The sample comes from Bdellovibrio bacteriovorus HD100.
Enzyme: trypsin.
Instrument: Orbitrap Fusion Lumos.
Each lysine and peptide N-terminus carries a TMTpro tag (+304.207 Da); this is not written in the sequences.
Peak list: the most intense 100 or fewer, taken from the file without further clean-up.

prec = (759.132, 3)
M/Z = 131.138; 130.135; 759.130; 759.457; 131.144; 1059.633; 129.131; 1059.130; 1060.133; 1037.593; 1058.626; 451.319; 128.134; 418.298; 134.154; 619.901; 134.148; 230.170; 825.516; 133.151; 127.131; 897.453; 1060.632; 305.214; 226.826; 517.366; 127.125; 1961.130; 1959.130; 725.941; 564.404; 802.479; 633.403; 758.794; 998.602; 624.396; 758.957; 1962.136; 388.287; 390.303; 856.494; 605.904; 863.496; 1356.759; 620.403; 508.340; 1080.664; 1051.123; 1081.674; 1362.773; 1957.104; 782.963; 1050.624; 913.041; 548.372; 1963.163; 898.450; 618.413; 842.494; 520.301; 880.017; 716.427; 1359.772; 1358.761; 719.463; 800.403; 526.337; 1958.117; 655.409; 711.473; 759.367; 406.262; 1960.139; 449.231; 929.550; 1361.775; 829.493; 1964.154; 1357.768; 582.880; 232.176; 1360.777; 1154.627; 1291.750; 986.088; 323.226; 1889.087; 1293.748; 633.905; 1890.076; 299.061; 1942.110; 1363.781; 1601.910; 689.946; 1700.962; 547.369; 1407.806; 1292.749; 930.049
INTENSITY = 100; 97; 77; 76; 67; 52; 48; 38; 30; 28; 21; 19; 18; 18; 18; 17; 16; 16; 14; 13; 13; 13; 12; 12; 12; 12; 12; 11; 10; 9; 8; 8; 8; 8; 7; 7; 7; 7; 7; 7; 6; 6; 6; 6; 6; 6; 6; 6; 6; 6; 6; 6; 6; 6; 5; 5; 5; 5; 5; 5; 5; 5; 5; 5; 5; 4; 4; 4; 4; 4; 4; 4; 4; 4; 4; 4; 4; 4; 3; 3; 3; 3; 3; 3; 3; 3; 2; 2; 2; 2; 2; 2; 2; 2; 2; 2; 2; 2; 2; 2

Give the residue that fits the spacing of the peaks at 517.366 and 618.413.
A residue mass of 101.048, that of threonine (T), matches the observed gap of 101.047.

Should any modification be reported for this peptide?
Nope.

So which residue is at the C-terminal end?
K, that is, lysine.

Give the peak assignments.
- 451.32: y1
- 564.40: y2
- 711.47: y3
- 825.52: y4
- 1037.59: y6
- 829.49: y9^2
- 880.02: y10^2
- 929.55: y11^2
- 418.30: b1
- 517.37: b2
- 618.41: b3
- 719.46: b4
- 619.90: b6^2
- 725.94: b8^2
- 782.96: b9^2
- 856.49: b10^2
- 913.04: b11^2
- 390.30: a1
- 759.13: p^3
- 305.21: whole tag
- 127.13: reporter
- 127.13: reporter
- 128.13: reporter
- 129.13: reporter
- 130.14: reporter
- 131.14: reporter
- 131.14: reporter
- 133.15: reporter
- 134.15: reporter
- 134.15: reporter
- 620.40: b6^2 isotope
- 930.05: y11^2 isotope

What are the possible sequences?
LVTTSKPDNFLK 0.99

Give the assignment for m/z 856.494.
m/z 856.494 is due to b10^2, that is, the first 10 residues (LVTTSKPDNF), charge 2+.

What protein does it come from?
Bdellovibrio beta-sandwich domain-containing protein (Bd1369, Q6MN91), residues 347 to 358.